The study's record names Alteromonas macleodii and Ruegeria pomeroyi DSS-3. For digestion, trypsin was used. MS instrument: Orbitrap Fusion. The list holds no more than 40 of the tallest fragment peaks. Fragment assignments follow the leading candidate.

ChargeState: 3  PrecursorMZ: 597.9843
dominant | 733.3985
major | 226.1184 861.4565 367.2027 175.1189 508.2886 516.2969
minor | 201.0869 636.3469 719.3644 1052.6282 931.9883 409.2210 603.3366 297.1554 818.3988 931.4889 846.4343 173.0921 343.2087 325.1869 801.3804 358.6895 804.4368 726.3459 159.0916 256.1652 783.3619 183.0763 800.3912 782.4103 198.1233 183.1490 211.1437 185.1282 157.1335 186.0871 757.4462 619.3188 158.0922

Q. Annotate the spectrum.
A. 158.09 (y1-NH3) | 173.09 (int. EA-CO) | 175.12 (y1) | 183.08 (int. EA-H2O) | 186.09 (int. AN) | 198.12 (int. PQ-CO) | 201.09 (int. EA) | 226.12 (int. PQ) | 297.16 (int. APQ) | 325.19 (int. PQV) | 358.69 (y6-NH3++) | 367.20 (y6++) | 409.22 (y3) | 508.29 (y4) | 619.32 (y5-NH3) | 636.35 (y5) | 733.40 (y6) | 800.39 (b7-H2O) | 801.38 (b7-NH3) | 804.44 (y7) | 818.40 (b7) | 861.46 (y8) | 931.49 (b8)

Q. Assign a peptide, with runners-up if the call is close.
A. EFKVEANIGAPQVAYR
Conf.: almost certain
Competing matches: -

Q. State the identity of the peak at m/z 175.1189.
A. m/z 175.1189, ion y1, the last residue (R), charge 1+.

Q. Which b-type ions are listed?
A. b7 and b8.

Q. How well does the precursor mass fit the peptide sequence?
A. Since the calculated m/z is 597.9845, the error works out to -0.3 ppm.